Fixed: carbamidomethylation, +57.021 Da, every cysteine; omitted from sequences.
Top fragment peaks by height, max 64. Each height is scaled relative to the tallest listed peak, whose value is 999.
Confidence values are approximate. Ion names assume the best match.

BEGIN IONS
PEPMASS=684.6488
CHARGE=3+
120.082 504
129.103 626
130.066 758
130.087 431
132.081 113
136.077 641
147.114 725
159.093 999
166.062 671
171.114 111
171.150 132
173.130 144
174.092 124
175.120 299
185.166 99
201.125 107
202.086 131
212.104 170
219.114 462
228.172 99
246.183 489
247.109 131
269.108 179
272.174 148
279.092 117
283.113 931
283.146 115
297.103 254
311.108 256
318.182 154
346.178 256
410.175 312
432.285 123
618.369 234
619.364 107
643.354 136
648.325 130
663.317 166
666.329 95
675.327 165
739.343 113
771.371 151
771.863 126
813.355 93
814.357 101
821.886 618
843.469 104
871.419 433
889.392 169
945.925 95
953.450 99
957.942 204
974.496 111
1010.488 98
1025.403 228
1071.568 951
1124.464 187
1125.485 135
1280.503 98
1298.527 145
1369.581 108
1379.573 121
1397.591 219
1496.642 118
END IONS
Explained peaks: 147.114 -> y1 +K, 246.183 -> y2 +V, 173.130 -> y3^2 +V, 432.285 -> y4 +S, 618.369 -> y5 +W, 648.325 -> y10^2, 771.371 -> y12^2 +MD, 821.886 -> y13^2 +T, 871.419 -> y14^2 +V, 311.108 -> b2 +M[+15.9949]Y, 410.175 -> b3 +V, 129.103 -> y1-18, 130.087 -> y1-17, 228.172 -> y2-18, 247.109 -> b2-64, 346.178 -> b3-64, 283.113 -> a2, 663.317 -> parent-64^3, 201.125 -> int(VT), 136.077 -> imm(Y), 159.093 -> imm(W)
Candidate peptides:
1) M[+15.9949]YVTMDRYENDWSVVK 99%
PTMs: oxidation on M1
Calculated mass: 2050.9128 Da
Mass error: +5.7 ppm
Matched intensity: 48%
Backbone bonds with an ion: 9 of 15
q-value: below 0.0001
Precursor neutral mass: 2050.925 Da
Stretches of unproven order: M1-Y2, M5-D6, R7-D11

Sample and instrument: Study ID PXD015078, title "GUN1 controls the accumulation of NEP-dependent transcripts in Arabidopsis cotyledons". The specimen is from Arabidopsis thaliana. Experimental condition: strain: Col-0; genotype: wild type; material: seedlings (cotyledons); treatment: lincomycin; time: 6 days after sowing; extract: soluble protein fraction. The enzyme used for digestion was trypsin. MS/MS acquired on Q Exactive.